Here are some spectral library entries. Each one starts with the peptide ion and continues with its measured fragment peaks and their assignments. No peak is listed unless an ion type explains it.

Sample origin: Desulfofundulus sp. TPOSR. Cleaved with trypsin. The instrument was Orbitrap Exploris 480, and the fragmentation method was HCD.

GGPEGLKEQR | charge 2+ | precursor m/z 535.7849
112.087,3 "imm. R-NH3" / 115.051,3 "b2" / 127.088,2 "int(GP-CO)" / 155.083,3 "int(GP)" / 175.119,11 "y1" / 199.108,9 "int(PE-CO)" / 212.104,14 "b3" / 227.104,20 "int(PE)" / 284.125,8 "int(GPE)" / 303.179,31 "y2"
313.151,8 "a4" / 323.135,3 "b4-H2O" / 341.146,8 "b4" / 365.716,7 "y6^2+" / 380.158,3 "b5-H2O" / 398.169,6 "b5" / 421.233,6 "y7-H2O^2+" / 430.237,4 "y7^2+" / 432.222,18 "y3" / 469.758,5 "y8-H2O^2+"
470.253,4 "y8-NH3^2+" / 478.763,100 "y8^2+" / 483.257,8 "a6" / 493.241,3 "b6-H2O" / 507.275,29 "y9^2+" / 511.252,6 "b6" / 526.785,16 "precursor-H2O^2+" / 543.293,3 "y4-NH3" / 560.316,34 "y4" / 639.345,2 "b7"
673.402,17 "y5" / 713.396,5 "y6-NH3" / 730.423,84 "y6" / 750.377,4 "b8-H2O" / 768.393,11 "b8" / 841.450,6 "y7-H2O" / 859.468,28 "y7" / 956.523,5 "y8"
Chance of being right: 0.99

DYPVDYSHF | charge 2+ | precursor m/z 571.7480
110.072,19 "imm. H" / 120.081,15 "imm. F" / 136.077,24 "imm. Y" / 166.088,7 "y1" / 169.135,39 "int(PV-CO)" / 197.129,17 "int(PV)" / 225.099,5 "int(SH)" / 251.104,100 "a2" / 279.099,8 "b2" / 303.147,24 "y2"
312.156,13 "int(PVD)" / 390.179,10 "y3" / 432.701,79 "y7^2+" / 503.190,6 "int(DYSH)" / 553.243,14 "y4" / 668.271,62 "y5" / 699.315,11 "int(PVDYSH)" / 767.338,39 "y6" / 846.387,6 "y7-H2O" / 864.395,48 "y7"
Chance of being right: 0.99